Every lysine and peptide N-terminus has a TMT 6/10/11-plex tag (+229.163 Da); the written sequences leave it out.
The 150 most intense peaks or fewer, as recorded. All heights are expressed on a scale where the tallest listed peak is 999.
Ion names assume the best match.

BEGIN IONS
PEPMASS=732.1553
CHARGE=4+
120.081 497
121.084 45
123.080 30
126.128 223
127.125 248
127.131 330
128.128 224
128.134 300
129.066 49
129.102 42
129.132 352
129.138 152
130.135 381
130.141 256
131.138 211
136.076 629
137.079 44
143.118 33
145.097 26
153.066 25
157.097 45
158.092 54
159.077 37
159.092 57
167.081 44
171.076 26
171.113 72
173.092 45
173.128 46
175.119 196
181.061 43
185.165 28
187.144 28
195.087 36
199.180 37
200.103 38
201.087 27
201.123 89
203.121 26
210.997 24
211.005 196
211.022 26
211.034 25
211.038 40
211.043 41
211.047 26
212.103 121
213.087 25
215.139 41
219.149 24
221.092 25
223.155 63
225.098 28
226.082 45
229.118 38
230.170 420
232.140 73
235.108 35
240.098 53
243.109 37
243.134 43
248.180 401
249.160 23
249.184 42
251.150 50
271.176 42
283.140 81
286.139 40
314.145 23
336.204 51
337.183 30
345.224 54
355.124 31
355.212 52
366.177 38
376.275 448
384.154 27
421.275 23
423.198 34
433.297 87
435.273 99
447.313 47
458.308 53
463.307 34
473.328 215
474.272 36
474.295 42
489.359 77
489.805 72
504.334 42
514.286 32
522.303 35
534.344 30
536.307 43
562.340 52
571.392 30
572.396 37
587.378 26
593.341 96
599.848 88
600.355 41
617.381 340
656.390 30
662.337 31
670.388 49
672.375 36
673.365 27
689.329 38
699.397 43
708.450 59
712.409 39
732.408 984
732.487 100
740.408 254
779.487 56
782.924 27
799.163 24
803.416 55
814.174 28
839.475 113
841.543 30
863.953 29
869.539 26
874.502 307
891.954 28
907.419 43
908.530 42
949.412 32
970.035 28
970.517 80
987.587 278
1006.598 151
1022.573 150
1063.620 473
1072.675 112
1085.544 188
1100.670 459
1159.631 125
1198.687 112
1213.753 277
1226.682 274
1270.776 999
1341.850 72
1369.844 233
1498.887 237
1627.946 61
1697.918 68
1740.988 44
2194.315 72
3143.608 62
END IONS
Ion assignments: y1 +R 175.119, y3 +FI 435.273, y4 +S 522.303, y5 +A 593.341, y6 +F 740.408, y7 +V 839.475, y8 +M 970.517, y9 +D 1085.544, b4 874.502, b5 +L 987.587, b6 +L 1100.670, b7 +L 1213.753, b8 +G 1270.776, b9 +V 1369.844, b10 +E 1498.887, b12 +QN 1740.988, y1-NH3 158.092, y2-NH3 271.176, a6 1072.675, a9 1341.850, GDL internal 286.139, imm(F) 120.081, whole tag 230.170, tag reporter 126.128, tag reporter 127.125, tag reporter 127.131, tag reporter 128.128, tag reporter 128.134, tag reporter 129.132, tag reporter 129.138, tag reporter 130.135, tag reporter 130.141, tag reporter 131.138, imm(F) iso1 121.084
First choice: DKGDLLLGVEQNVDMVFASFIR selected as M+1
Posterior probability: 95%
Other possibilities: DKGDLLLGVEQDVDMVFASFIR [5%]
Chemical formula: C126[13C]8H216N30[15N]2O38S | Calculated monoisotopic mass: 2923.5883 Da | Explained intensity: 47% | Neutral mass: 2924.592 Da (M+1 peak) | Residues whose order the peaks leave open: D1-D4, Q11-N12, F20-I21

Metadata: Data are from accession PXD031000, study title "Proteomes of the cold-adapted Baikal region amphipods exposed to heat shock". Experimental condition: organism: Eulimnogammarus verrucosus; material: whole body; mixed conditions: heat shock (24.6 °C, 24 h), control 6 °C before and after exposition, pooled reference. Proteins were digested with trypsin. For these measurements the instrument was Q Exactive. Processing: isotope clusters collapsed and converted to charge 1; other peaks left as measured.